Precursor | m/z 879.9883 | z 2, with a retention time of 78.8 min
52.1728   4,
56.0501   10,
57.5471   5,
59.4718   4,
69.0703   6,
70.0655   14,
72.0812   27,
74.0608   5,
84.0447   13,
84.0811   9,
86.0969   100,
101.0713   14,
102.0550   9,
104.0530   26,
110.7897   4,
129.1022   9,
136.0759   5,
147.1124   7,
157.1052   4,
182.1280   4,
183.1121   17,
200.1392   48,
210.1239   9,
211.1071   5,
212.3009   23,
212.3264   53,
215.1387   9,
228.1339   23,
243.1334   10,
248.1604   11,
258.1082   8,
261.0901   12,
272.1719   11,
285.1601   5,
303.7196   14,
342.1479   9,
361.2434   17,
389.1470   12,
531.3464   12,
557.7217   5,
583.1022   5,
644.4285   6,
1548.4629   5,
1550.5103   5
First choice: QVMEQATDVLLGILTK (0.90)
Molecular formula: C77H135N19O25S; Theoretical neutral mass: 1757.9597 Da; Intensity explained: 65%; Cleavages seen: 6 of 15; Precursor neutral mass: 1757.962 Da; Order not fixed by the main ion series: Q1-V2, M3-L10, G12-I13
Fragment annotation: 147.1124 -> y1, 248.1604 -> y2, 361.2434 -> y3, 531.3464 -> y5, 644.4285 -> y6, 228.1339 -> b2, 129.1022 -> y1-H2O, 210.1239 -> b2-H2O, 211.1071 -> b2-NH3, 342.1479 -> b3-NH3, 101.0713 -> a1, 200.1392 -> a2, 215.1387 -> LT internal, 258.1082 -> EQ internal, 261.0901 -> ME internal, 389.1470 -> MEQ internal, 72.0812 -> V immonium, 74.0608 -> T immonium, 84.0447 -> E-H2O immonium, 84.0811 -> K-NH3 immonium, 86.0969 -> L/I immonium, 102.0550 -> E immonium, 104.0530 -> M immonium

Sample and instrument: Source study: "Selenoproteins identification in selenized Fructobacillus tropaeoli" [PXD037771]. Sample organism: Fructobacillus tropaeoli. Recorded for this sample: strain: CRL 2034; material: cell-free extract; medium: MRSf; time: 24 h growth; extract: size-exclusion chromatography selenium peak fraction, trypsin digest. Digestion: trypsin. Fragmentation was carried out by HCD, with Q Exactive HF as the instrument.